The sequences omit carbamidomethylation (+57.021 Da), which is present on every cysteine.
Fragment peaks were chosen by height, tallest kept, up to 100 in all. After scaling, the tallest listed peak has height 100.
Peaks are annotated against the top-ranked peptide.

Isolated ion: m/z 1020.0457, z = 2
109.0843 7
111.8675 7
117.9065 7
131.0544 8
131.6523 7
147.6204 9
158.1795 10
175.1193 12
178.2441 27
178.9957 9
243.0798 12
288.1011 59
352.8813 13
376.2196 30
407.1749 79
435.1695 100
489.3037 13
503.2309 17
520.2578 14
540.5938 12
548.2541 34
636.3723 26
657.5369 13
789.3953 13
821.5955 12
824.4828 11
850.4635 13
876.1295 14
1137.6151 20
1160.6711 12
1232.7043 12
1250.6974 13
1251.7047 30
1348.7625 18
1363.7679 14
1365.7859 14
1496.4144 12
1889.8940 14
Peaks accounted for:
376.2196: y3 +TQK
489.3037: y4 +L
636.3723: y5 +F
850.4635: y7 +DV
1137.6151: y10 +SSI
1250.6974: y11 +L
288.1011: b2 +(+26.02)-M(+15.99)N
435.1695: b3 +F
548.2541: b4 +I
789.3953: b6 +QL
407.1749: a3
520.2578: a4
Leading candidate: (+26.02)-M(+15.99)NFIQLLSSIDVFLTQK, highly likely
PTMs: an acetaldehyde adduct on the N-terminus and oxidation on M1
Theoretical neutral mass: 2038.0809 Da
Precursor mass error: -2.0 ppm
Explained intensity: 55%
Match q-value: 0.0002
Neutral mass: 2038.077 Da
Order not shown by the fragments: M1-N2, Q5-L6, S8-I10, D11-V12, T15-K17

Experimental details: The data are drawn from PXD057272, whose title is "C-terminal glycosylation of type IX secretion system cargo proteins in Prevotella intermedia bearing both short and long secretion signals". The analysed material came from Prevotella intermedia ATCC 25611 = DSM 20706. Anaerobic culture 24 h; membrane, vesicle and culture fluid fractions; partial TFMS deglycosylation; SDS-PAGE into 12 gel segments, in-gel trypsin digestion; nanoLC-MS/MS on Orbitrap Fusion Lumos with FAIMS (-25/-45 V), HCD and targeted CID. The sample: strain: ATCC 25611; medium: brain-heart infusion and tryptic soy broth with hemin, vitamin K and cysteine; time: 24 h growth. Cleavage enzyme: trypsin. The experiment used Orbitrap Fusion Lumos as its mass spectrometer.